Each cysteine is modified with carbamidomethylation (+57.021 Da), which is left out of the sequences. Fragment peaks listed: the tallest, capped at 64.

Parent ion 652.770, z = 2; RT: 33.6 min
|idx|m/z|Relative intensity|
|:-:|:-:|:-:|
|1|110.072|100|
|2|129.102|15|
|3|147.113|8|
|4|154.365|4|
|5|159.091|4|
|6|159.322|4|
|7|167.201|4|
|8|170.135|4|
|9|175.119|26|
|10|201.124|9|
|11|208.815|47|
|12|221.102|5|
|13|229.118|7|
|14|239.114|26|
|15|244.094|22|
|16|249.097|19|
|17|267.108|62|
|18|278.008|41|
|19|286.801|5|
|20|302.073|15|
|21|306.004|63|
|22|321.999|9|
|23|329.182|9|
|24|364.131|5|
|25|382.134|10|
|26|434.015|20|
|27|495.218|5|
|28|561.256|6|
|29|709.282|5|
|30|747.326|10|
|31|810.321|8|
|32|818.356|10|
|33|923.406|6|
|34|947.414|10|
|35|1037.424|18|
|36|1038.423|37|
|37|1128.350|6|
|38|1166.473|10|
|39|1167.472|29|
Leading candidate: HEDLTCCVDR (high)
PTMs: only the fixed ones
Calculated mass: 1303.5285 Da
Explained intensity: 49%
Bonds covered: 5 of 9
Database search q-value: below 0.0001
Measured neutral mass: 1303.525 Da
Stretches of unproven order: T5-D9
Interpreted peaks:
m/z 110.072: imm. H
m/z 175.119: y1+
m/z 201.124: int. DL-CO
m/z 229.118: int. DL
m/z 239.114: a2+
m/z 249.097: b2-H2O+
m/z 267.108: b2+
m/z 382.134: b3+
m/z 495.218: b4+
m/z 810.321: y6+
m/z 923.406: y7+
m/z 1038.423: y8+
m/z 1167.472: y9+

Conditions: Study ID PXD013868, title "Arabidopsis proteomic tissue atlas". The sample was sourced from Arabidopsis thaliana. The sample: strain: Columbia-0; genotype: wild type. The proteins had been digested by trypsin. Mass spectrometer Q Exactive HF, fragmentation HCD.